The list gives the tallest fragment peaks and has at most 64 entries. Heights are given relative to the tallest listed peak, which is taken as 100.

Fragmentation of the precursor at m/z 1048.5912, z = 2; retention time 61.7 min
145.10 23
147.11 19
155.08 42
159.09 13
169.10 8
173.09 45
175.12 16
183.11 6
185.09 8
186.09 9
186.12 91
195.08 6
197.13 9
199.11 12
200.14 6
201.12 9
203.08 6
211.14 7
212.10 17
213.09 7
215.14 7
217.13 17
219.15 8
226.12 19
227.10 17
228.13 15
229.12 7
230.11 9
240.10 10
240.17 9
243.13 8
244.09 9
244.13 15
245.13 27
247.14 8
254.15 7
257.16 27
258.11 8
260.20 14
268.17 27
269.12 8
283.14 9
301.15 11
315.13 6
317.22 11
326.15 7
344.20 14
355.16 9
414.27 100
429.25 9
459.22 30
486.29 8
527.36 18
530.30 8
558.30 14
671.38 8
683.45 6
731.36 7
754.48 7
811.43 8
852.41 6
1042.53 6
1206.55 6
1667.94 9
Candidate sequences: {"TAAGKPFVDVLNEAGVLPGIK": 0.99}
Mods: none
Monoisotopic mass: 2095.1677 Da
Intensity explained: 54%
Bond coverage: 11 of 20
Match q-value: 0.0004
Neutral mass: 2095.168 Da
Ions assigned:
145.10,a2
147.11,y1
155.08,b2-H2O
173.09,b2
226.12,b3-H2O
228.13,internal AGV
240.10,internal EAG-H2O
244.13,b3
257.16,internal AGK
258.11,internal EAG
260.20,y2
268.17,internal LPG
283.14,b4-H2O
301.15,b4
315.13,internal NEA
317.22,y3
344.20,internal PFV
414.27,y4
429.25,b5
459.22,internal PFVD
527.36,y5
558.30,internal PFVDV
671.38,internal PFVDVL
683.45,y7
754.48,y8
1667.94,y16

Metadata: enzyme=trypsin. How were the ions fragmented? By HCD.